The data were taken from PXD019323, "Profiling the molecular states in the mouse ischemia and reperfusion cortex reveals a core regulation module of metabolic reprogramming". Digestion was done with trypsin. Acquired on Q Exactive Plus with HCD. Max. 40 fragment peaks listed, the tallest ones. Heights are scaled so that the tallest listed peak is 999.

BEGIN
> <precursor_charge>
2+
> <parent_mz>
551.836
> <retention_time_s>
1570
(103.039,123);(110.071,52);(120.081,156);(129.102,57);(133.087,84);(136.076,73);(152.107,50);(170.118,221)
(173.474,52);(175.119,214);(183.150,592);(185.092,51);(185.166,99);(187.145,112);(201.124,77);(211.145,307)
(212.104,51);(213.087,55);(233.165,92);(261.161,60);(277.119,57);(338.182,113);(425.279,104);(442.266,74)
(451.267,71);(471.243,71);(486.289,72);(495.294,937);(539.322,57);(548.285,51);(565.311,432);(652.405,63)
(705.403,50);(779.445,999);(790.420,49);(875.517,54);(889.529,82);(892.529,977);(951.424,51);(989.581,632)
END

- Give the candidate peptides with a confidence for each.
  IPLK(hib)NIYR (prob. 90%)

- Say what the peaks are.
  imm(Y)	136.076
y(1)	175.119
a(2)	183.150
b(2)	211.145
y(2)	338.182
int PLK(hib)	425.279
int LK(hib)N	442.266
y(3)	451.267
y(7)²⁺	495.294
int PLK(hib)N	539.322
y(4)-NH3	548.285
y(4)	565.311
b(5)	652.405
y(5)	779.445
y(6)	892.529
y(7)	989.581

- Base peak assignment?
  m/z 779.445 = y(5); the last 5 residues (KNIYR), charge 1+.

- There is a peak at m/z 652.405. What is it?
  At m/z 652.405 the ion is b(5), which denotes the first 5 residues (IPLKN), charge 1+.

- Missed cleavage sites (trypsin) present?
  No site was missed.

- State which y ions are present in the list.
  y1, y2, y3, y4, y5, y6 and y7.